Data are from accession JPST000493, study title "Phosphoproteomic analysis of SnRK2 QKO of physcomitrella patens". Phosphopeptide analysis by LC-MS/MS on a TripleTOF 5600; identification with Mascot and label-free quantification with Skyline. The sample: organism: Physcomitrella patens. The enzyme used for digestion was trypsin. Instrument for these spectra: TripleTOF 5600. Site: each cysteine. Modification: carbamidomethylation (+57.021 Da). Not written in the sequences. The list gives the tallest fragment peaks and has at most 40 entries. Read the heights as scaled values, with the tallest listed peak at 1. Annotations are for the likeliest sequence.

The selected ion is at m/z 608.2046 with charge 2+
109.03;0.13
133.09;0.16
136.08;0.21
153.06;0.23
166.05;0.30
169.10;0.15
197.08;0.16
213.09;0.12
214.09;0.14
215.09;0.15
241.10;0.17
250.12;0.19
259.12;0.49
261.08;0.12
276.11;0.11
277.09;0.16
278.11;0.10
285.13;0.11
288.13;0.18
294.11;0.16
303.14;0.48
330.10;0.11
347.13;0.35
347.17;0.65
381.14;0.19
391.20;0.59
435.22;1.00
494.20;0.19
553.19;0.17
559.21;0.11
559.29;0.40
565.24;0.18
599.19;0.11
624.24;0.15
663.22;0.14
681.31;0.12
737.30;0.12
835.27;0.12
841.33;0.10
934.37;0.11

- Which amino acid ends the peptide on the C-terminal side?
  It is methionine (M).

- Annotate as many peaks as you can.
  - 136.08: immonium Y
- 166.05: y1
- 250.12: a2
- 261.08: b2-NH3
- 277.09: y2-NH3
- 278.11: b2
- 294.11: y2
- 381.14: y3
- 494.20: b4-H3PO4
- 553.19: y5
- 565.24: b5-H3PO4
- 663.22: b5
- 835.27: b7

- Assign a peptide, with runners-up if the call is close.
  NYS[Phospho]FAGDSQM[Oxidation]
Conf.: very high